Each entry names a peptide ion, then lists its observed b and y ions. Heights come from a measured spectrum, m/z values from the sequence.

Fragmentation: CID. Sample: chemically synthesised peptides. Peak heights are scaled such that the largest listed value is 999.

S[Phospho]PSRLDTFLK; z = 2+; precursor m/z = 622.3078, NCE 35
260.197 10 y2
407.265 10 y3
446.766 20 y7²⁺
490.282 809 y8²⁺
508.192 190 b4
538.809 999 y9²⁺
549.255 10 b9²⁺
736.303 70 b6
984.419 20 b8
1097.503 40 b9

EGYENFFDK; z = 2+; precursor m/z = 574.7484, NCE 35
187.071 10 b2
262.140 347 y2
350.135 31 b3
400.185 20 y6²⁺
409.208 581 y3
479.177 31 b4
481.716 204 y7²⁺
510.227 20 y8²⁺
556.277 999 y4
670.320 795 y5
799.362 265 y6
887.357 20 b7
962.425 41 y7
1002.384 41 b8
1019.447 10 y8

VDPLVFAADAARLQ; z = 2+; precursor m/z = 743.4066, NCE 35
260.160 30 y2
416.262 110 y3
425.239 50 b4
487.299 50 y4
524.308 220 b5
558.336 70 y5
613.830 999 b12²⁺
636.359 160 y12²⁺
670.372 609 b13²⁺
671.376 140 b6
673.363 90 y6
693.872 20 y13²⁺
813.451 110 b8
815.437 80 y8
928.477 50 b9
962.505 220 y9
999.515 80 b10
1061.574 30 y10
1070.552 180 b11
1226.653 260 b12
1339.737 130 b13

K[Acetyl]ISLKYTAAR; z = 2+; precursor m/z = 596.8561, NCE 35
175.119 30 y1
246.156 10 y2
284.197 180 b2
317.193 30 y3
355.203 20 y6²⁺
371.229 200 b3
411.745 10 y7²⁺
418.241 140 y4
438.763 20 b7²⁺
455.261 220 y8²⁺
484.313 30 b4
511.803 60 y9²⁺
581.304 470 y5
612.408 20 b5
709.399 350 y6
775.471 70 b6
822.483 180 y7
876.519 30 b7
909.515 999 y8
947.556 20 b8
1018.593 60 b9
1022.599 40 y9